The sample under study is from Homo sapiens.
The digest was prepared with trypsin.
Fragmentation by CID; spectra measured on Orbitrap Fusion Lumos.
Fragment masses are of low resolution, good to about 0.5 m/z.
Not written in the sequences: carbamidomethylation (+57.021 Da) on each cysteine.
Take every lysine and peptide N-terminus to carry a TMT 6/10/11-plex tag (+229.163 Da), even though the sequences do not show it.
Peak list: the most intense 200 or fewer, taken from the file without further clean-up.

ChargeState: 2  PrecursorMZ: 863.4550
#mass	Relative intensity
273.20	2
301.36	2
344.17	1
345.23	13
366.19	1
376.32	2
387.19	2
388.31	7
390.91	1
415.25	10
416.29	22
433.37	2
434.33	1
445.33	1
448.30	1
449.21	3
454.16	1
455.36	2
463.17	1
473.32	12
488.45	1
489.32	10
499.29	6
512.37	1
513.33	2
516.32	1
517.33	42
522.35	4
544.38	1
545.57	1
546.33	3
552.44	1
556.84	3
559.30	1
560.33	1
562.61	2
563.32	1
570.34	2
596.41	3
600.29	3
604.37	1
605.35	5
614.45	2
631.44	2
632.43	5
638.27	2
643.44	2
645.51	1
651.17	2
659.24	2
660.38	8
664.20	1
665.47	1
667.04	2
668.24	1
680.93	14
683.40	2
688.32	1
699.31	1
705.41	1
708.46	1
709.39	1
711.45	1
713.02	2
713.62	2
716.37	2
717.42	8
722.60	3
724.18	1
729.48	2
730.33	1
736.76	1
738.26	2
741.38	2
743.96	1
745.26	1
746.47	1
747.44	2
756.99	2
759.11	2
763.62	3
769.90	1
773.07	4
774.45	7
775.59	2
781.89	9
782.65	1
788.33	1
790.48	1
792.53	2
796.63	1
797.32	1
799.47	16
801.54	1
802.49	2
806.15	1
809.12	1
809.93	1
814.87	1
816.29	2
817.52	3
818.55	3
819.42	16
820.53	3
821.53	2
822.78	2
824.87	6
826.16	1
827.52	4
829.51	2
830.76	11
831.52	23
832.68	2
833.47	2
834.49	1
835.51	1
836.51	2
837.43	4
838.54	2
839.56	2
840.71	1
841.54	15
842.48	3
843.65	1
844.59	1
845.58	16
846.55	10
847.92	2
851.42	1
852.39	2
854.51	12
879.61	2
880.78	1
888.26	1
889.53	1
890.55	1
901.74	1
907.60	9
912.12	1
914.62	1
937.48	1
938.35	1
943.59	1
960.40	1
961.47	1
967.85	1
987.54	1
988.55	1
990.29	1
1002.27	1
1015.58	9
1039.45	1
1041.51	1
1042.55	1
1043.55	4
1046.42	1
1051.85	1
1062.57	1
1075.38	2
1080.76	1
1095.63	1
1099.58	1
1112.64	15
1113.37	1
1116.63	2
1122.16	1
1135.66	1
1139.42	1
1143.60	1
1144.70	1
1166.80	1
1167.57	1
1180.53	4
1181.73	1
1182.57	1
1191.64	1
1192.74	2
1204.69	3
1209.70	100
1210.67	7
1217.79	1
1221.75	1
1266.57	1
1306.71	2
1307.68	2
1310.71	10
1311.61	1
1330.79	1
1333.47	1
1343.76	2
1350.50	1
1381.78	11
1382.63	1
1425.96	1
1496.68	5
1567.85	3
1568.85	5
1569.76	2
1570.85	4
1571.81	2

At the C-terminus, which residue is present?
Y (tyrosine).

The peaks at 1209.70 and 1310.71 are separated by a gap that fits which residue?
Gap 101.01: threonine (T), residue mass 101.05.

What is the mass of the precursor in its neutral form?
The expression (m/z − 1.00728) × 2 evaluates to 1724.895 Da.

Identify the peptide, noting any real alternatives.
DATPPPVPAERPSY
Match confidence: confident, 99%

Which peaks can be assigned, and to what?
345.23 -> b1, 388.31 -> a2, 416.29 -> b2, 489.32 -> a3, 499.29 -> b3-H2O, 517.33 -> b3, 522.35 -> y4, 556.84 -> y10++, 596.41 -> b4-H2O, 605.35 -> y11++, 614.45 -> b4, 680.93 -> b11++, 802.49 -> y7-NH3, 819.42 -> y7, 820.53 -> y7 13C, 854.51 -> p-H2O++, 879.61 -> a7, 907.60 -> b7, 1015.58 -> y9, 1112.64 -> y10, 1204.69 -> b10, 1209.70 -> y11, 1210.67 -> y11 13C, 1310.71 -> y12, 1311.61 -> y12 13C, 1343.76 -> b11-NH3, 1381.78 -> y13, 1382.63 -> y13 13C

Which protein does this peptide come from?
DmX-like protein 2 (DMXL2, Q8TDJ6), residues 2432 to 2445.

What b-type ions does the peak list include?
b1, b2, b3, b4, b7, b10 and b11.